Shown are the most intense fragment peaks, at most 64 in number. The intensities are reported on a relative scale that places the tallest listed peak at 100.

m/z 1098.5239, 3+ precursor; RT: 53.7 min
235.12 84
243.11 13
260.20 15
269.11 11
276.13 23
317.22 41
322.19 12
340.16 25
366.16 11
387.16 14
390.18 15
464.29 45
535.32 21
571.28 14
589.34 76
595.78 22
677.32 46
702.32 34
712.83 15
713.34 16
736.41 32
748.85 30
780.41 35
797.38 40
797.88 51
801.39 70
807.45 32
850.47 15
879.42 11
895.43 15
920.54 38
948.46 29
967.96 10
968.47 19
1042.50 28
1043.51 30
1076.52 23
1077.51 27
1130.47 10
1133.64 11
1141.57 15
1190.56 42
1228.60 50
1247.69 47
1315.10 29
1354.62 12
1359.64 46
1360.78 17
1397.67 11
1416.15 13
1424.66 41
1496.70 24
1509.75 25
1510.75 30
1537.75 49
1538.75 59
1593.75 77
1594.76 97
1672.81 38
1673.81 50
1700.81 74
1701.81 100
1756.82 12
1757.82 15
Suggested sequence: DRDIAMVFQNYALYPHMSVFDNMAFGLK 99%
PTMs: none
Formula: C150H221N37O41S3
Monoisotopic mass: 3292.5508 Da
Mass error: -0.3 ppm
Source protein: ABC transporter related protein (Cthe_1862, A3DGK4)
Observed mass: 3292.550 Da
Marked peaks:
260.20: y2+
317.22: y3+
464.29: y4+
535.32: y5+
780.41: y7+
895.43: y8+
1042.50: y9+
1141.57: y10+
1228.60: y11+
1359.64: y12+
1496.70: y13+
748.85: y13++
1593.75: y14+
797.38: y14++
1756.82: y15+
1397.67: y24++
387.16: b3+
571.28: b5+
702.32: b6+
801.39: b7+
948.46: b8+
1076.52: b9+
1190.56: b10+
595.78: b10++
677.32: b11++
1424.66: b12+
712.83: b12++
1537.75: b13+
1700.81: b14+
967.96: b16++
1043.51: y18-H2O++
1509.75: a13+
1672.81: a14+
235.12: int. PH
243.11: int. QN
269.11: int. HM
276.13: int. FQ
366.16: int. PHM
390.18: int. FQN
713.34: b12++ iso1
797.88: y14++ iso1
968.47: b16++ iso1
1077.51: b9+ iso1
1510.75: a13+ iso1
1538.75: b13+ iso1
1594.76: y14+ iso1
1673.81: a14+ iso1
1701.81: b14+ iso1
1757.82: y15+ iso1

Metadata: Sample details: organism: SEM1b microbial consortium (Ruminiclostridium thermocellum, Coprothermobacter proteolyticus, Methanothermobacter thermautotrophicus and others); material: cells from culture; medium: spruce cellulose medium; time: 18 h. Proteolysis was carried out with trypsin. How were the spectra acquired? On Q Exactive, using HCD.